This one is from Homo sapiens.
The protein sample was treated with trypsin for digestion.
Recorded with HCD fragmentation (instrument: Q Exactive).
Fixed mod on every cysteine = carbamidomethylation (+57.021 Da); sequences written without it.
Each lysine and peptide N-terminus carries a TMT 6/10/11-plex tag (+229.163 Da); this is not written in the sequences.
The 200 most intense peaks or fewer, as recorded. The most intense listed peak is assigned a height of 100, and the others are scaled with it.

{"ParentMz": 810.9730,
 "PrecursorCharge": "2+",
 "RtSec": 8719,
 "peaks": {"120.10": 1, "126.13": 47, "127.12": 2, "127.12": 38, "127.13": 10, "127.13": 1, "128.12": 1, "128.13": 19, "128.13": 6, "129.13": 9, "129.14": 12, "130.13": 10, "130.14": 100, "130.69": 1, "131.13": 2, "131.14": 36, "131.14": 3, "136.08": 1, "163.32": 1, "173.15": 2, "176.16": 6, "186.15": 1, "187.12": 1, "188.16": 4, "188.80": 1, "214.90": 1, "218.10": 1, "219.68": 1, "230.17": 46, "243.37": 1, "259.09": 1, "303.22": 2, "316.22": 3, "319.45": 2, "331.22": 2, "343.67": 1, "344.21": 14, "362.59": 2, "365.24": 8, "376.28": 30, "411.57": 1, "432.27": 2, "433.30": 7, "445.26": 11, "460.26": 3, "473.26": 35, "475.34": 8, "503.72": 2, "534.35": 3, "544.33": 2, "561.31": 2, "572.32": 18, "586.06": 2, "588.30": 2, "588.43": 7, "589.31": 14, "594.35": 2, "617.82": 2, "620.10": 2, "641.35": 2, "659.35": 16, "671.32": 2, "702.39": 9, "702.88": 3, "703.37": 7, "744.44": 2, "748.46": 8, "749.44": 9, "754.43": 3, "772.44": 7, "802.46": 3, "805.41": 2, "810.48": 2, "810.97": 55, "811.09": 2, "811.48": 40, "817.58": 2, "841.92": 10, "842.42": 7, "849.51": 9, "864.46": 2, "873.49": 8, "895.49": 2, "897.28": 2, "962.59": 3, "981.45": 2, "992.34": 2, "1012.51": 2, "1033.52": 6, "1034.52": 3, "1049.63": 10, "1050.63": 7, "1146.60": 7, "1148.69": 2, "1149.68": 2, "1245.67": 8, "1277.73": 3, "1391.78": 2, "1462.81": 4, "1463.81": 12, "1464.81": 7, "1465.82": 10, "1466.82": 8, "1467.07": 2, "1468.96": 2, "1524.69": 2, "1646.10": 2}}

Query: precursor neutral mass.
M = (m/z − 1.00728) × 2 = 1619.931 Da.

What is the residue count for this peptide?
The peptide has 10 residues.

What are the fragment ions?
376.28 is y1 +K | 475.34 is y2 +V | 588.43 is y3 +L | 748.46 is y4 +C | 849.51 is y5 +T | 962.59 is y6 +L | 1049.63 is y7 +S | 1148.69 is y8 +V | 1277.73 is y9 +Q(deam) | 344.21 is b1 +N | 473.26 is b2 +Q(deam) | 572.32 is b3 +V | 659.35 is b4 +S | 772.44 is b5 +L | 873.49 is b6 +T | 1033.52 is b7 +C | 1146.60 is b8 +L | 1245.67 is b9 +V | 641.35 is b4-H2O | 754.43 is b5-H2O | 316.22 is a1 | 445.26 is a2 | 544.33 is a3 | 744.44 is a5 | 802.46 is precursor-NH3²⁺ | 810.97 is precursor²⁺ | 230.17 is whole tag | 126.13 is tag reporter | 127.12 is tag reporter | 127.12 is tag reporter | 127.13 is tag reporter | 127.13 is tag reporter | 128.12 is tag reporter | 128.13 is tag reporter | 128.13 is tag reporter | 129.13 is tag reporter | 129.14 is tag reporter | 130.13 is tag reporter | 130.14 is tag reporter | 131.13 is tag reporter | 131.14 is tag reporter | 131.14 is tag reporter | 811.48 is precursor²⁺+i | 1034.52 is b7+i | 1050.63 is y7+i

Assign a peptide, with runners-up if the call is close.
NQ(deam)VSLTCLVK - 99%

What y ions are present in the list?
y1, y2, y3, y4, y5, y6, y7, y8 and y9.

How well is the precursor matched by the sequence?
The calculated m/z comes out at 810.9734, for an error of -0.5 ppm.

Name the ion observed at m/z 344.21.
The signal at m/z 344.21 is annotated b1: the first residue (N), charge 1+.